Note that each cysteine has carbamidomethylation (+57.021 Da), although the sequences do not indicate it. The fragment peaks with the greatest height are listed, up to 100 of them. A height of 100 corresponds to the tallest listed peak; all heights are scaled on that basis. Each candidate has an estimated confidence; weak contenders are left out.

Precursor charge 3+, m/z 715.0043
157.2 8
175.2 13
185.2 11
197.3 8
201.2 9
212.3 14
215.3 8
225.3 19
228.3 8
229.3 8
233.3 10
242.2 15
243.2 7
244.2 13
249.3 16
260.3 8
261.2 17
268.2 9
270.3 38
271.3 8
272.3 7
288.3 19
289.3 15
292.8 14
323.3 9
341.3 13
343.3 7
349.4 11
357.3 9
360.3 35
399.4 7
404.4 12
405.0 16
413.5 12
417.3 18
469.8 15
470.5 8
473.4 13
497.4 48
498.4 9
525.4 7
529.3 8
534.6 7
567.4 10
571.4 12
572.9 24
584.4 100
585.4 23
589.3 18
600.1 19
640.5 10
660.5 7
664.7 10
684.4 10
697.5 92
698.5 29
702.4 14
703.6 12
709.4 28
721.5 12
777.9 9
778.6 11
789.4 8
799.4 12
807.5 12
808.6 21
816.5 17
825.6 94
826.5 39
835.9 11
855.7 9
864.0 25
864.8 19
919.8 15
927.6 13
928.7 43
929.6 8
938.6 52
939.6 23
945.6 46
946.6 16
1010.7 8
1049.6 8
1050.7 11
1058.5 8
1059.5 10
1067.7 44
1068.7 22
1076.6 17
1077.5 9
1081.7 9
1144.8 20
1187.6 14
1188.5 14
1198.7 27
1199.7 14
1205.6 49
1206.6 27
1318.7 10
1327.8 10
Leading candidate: (+27.99)-KMEGDLNEMEIQLSHANR (80%)
Peak annotations:
175.2	y_1 +R
289.3	y_2 +N
360.3	y_3 +A
497.4	y_4 +H
249.3	y_4²⁺
584.4	y_5 +S
292.8	y_5²⁺
697.5	y_6 +L
349.4	y_6²⁺
825.6	y_7 +Q
413.5	y_7²⁺
938.6	y_8 +I
1067.7	y_9 +E
534.6	y_9²⁺
1198.7	y_10 +M
600.1	y_10²⁺
1327.8	y_11 +E
664.7	y_11²⁺
721.5	y_12²⁺ +N
835.9	y_14²⁺ +DL
864.0	y_15²⁺ +G
928.7	y_16²⁺ +E
157.2	b_1 +(+27.99)-K
288.3	b_2 +M
417.3	b_3 +E
589.3	b_5 +GD
702.4	b_6 +L
816.5	b_7 +N
945.6	b_8 +E
473.4	b_8²⁺
1076.6	b_9 +M
1205.6	b_10 +E
1318.7	b_11 +I
343.3	y_3-NH3
567.4	y_5-NH3
807.5	y_7-H2O
1049.6	y_9-H2O
1050.7	y_9-NH3
525.4	y_9-H2O²⁺
270.3	b_2-H2O
684.4	b_6-H2O
799.4	b_7-NH3
1058.5	b_9-H2O
1187.6	b_10-H2O
260.3	a_2
709.4	parent-H2O³⁺
498.4	y_4 13C
585.4	y_5 13C
698.5	y_6 13C
826.5	y_7 13C
939.6	y_8 13C
946.6	b_8 13C
1068.7	y_9 13C
1077.5	b_9 13C
1199.7	y_10 13C
1206.6	b_10 13C

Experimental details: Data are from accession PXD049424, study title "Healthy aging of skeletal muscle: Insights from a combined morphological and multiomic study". The analysed material came from Homo sapiens. Protein digestion was performed with trypsin. The measurements used Orbitrap Fusion Lumos as the mass spectrometer and HCD for fragmentation. Low-resolution MS/MS; allow 0.5 m/z on fragment masses.